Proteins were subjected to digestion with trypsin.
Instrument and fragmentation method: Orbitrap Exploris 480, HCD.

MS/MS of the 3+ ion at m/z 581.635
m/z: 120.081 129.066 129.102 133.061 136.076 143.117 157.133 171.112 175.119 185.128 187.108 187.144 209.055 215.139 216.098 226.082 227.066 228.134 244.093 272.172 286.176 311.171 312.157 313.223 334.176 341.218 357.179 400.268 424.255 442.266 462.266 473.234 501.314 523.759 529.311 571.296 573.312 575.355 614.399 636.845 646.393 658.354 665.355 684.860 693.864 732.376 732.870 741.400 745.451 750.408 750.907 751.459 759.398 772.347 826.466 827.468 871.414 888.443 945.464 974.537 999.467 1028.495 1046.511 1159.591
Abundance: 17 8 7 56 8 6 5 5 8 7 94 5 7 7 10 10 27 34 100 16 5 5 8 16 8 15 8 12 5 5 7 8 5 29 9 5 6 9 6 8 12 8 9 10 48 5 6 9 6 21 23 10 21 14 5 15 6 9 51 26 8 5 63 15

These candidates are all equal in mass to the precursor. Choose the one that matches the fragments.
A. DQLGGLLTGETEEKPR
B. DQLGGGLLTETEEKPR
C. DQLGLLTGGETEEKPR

A - DQLGGLLTGETEEKPR. Matched b and y fragment ions: 18 for A, 13 for B and 15 for C.

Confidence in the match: 0.99
Fragment annotation: 143.117 (internal-LG-CO), 171.112 (internal-LG), 175.119 (y1), 187.144 (internal-LT-CO), 215.139 (internal-LT), 216.098 (a2), 226.082 (b2-H2O), 227.066 (b2-NH3), 228.134 (internal-LGG), 244.093 (b2), 272.172 (y2), 341.218 (internal-LGGL), 357.179 (b3), 400.268 (y3), 473.234 (y8++), 523.759 (y9++), 529.311 (y4), 571.296 (y10-H2O++), 636.845 (y11++), 658.354 (y5), 665.355 (y12++), 684.860 (y13-H2O++), 693.864 (y13++), 750.408 (y14++), 750.907 (y14++ isotope), 759.398 (y6), 871.414 (y7-NH3), 888.443 (y7), 945.464 (y8), 1028.495 (y9-H2O), 1046.511 (y9), 1159.591 (y10)
Probably co-isolated: KGDTGSPEVQVAILSSR (3+), giving 462.266 (y4), 575.355 (y5), 646.393 (y6), 772.347 (b8)